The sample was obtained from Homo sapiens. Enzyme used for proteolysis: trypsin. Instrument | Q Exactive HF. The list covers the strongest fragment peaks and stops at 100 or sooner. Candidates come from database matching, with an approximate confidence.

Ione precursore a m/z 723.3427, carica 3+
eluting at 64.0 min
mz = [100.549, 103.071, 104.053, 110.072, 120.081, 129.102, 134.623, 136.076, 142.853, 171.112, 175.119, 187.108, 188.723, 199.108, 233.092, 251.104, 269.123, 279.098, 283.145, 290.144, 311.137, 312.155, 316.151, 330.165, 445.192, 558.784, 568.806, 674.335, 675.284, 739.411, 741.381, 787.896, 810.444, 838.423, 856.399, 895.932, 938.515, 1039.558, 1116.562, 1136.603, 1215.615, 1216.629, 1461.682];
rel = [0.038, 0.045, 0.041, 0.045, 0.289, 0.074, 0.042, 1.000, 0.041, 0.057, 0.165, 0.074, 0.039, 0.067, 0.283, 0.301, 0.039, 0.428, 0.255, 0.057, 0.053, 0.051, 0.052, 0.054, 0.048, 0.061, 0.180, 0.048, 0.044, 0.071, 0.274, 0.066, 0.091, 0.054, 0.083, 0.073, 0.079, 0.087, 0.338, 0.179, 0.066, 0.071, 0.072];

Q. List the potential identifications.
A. YDVDTLDMVFLDHWKDR (prob. 99%)

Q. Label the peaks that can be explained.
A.
* 175.12 = y1
* 290.14 = y2
* 741.38 = y5
* 856.40 = y6
* 1116.56 = y8
* 558.78 = y8++
* 1215.62 = y9
* 1461.68 = y11
* 787.90 = y12++
* 838.42 = y13++
* 895.93 = y14++
* 279.10 = b2
* 251.10 = a2
* 312.16 = int. DTL-H2O
* 316.15 = int. VDT
* 330.17 = int. DTL
* 445.19 = int. DTLD
* 104.05 = imm. M
* 110.07 = imm. H
* 120.08 = imm. F
* 136.08 = imm. Y
* 1216.63 = y9 iso1

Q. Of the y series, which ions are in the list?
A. y1, y2, y5, y6, y8, y9, y11, y12, y13 and y14.

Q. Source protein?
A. Catechol O-methyltransferase (COMT, P21964), residues 180 to 196.

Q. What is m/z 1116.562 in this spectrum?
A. m/z 1116.562 is due to y8, that is, the last 8 residues (FLDHWKDR), charge 1+.